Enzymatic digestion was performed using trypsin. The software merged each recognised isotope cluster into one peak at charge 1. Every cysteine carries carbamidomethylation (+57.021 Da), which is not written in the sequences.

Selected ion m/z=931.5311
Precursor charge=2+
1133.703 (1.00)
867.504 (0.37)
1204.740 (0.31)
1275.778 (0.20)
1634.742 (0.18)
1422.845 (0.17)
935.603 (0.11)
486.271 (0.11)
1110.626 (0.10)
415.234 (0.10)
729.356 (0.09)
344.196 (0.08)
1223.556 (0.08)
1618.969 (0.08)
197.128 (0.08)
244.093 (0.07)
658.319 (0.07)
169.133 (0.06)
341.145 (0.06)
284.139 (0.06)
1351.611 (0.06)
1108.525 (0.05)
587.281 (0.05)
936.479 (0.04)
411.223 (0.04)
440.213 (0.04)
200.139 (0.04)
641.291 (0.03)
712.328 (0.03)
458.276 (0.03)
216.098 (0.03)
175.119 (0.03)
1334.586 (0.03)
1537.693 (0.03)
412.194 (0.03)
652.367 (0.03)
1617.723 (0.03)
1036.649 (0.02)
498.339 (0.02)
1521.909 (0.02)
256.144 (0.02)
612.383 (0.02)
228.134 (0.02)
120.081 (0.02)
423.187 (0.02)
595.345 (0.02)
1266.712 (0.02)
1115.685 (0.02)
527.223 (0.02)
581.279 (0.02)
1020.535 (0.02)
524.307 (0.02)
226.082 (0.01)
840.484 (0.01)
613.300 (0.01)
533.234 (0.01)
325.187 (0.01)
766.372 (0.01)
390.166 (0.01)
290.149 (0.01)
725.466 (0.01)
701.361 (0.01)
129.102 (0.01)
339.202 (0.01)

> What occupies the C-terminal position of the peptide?
R (arginine).

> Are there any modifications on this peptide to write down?
No, there is none to report.

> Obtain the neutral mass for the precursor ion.
1861.048 Da; that is (m/z − 1.00728) times 2.

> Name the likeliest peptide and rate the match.
NEPVFAAPTPIINPILR, probability 0.99

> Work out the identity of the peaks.
- 1133.703: y10
- 1204.740: y11
- 1275.778: y12
- 1422.845: y13
- 935.603: y8
- 486.271: int PVFAA
- 415.234: int PVFA
- 729.356: b7
- 344.196: int PVF
- 1618.969: y15
- 197.128: int PV
- 244.093: b2
- 658.319: b6
- 169.133: int PV-CO
- 341.145: b3
- 587.281: b5
- 440.213: b4
- 200.139: int IN-CO
- 641.291: b6-NH3
- 712.328: b7-NH3
- 216.098: a2
- 175.119: y1
- 1036.649: y9
- 498.339: y4
- 1521.909: y14
- 612.383: y5
- 228.134: int IN
- 120.081: imm F
- 423.187: b4-NH3
- 1115.685: y10-H2O
- 226.082: b2-H2O
- 325.187: int INP
- 290.149: int FAA
- 725.466: y6
- 701.361: a7